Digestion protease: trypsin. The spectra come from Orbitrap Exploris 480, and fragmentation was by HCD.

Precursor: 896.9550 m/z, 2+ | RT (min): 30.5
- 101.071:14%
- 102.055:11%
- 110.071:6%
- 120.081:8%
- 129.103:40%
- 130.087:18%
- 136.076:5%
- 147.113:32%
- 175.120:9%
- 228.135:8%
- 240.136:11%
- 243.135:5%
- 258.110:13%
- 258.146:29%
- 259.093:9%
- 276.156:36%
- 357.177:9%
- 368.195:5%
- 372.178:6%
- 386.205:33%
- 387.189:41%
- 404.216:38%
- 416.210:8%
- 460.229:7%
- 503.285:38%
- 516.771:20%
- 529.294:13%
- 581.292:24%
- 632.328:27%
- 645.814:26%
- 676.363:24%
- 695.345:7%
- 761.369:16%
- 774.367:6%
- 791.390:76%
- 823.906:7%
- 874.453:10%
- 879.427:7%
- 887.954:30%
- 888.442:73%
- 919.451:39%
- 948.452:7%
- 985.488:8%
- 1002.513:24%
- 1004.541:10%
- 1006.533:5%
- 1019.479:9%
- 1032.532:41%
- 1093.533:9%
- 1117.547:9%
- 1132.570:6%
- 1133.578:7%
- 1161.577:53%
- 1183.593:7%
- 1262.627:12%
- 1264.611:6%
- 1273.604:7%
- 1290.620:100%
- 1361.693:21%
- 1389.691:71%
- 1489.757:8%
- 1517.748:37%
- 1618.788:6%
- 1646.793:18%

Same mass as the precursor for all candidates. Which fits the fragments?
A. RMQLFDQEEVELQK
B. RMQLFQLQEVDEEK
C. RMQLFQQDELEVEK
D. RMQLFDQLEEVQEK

Answer: D (RMQLFDQLEEVQEK). Matching b and y ions: 13 for A, 10 for B, 10 for C and 27 for D.

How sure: secure
Ion assignments: 147.113 y1+ +K; 276.156 y2+ +E; 404.216 y3+ +Q; 503.285 y4+ +V; 632.328 y5+ +E; 761.369 y6+ +E; 874.453 y7+ +L; 1002.513 y8+ +Q; 1117.547 y9+ +D; 1264.611 y10+ +F; 416.210 b3+ +RMQ; 529.294 b4+ +L; 676.363 b5+ +F; 791.390 b6+ +D; 919.451 b7+ +Q; 460.229 b7++; 1032.532 b8+ +L; 516.771 b8++; 1161.577 b9+ +E; 581.292 b9++; 1290.620 b10+ +E; 645.814 b10++; 1389.691 b11+ +V; 695.345 b11++; 1517.748 b12+ +Q; 1646.793 b13+ +E; 823.906 b13++; 129.103 y1-H2O+; 130.087 y1-NH3+; 258.146 y2-H2O+; 386.205 y3-H2O+; 387.189 y3-NH3+; 985.488 y8-NH3+; 1618.788 y13-H2O+; 774.367 b6-NH3+; 1273.604 b10-NH3+; 1004.541 a8+; 1133.578 a9+; 1262.627 a10+; 1361.693 a11+; 1489.757 a12+; 887.954 p-H2O++; 888.442 p-NH3++; 228.135 int(VQ); 243.135 int(LE); 258.110 int(QE); 259.093 int(EE); 357.177 int(DQL); 372.178 int(LEE); 101.071 imm. Q; 102.055 imm. E; 120.081 imm. F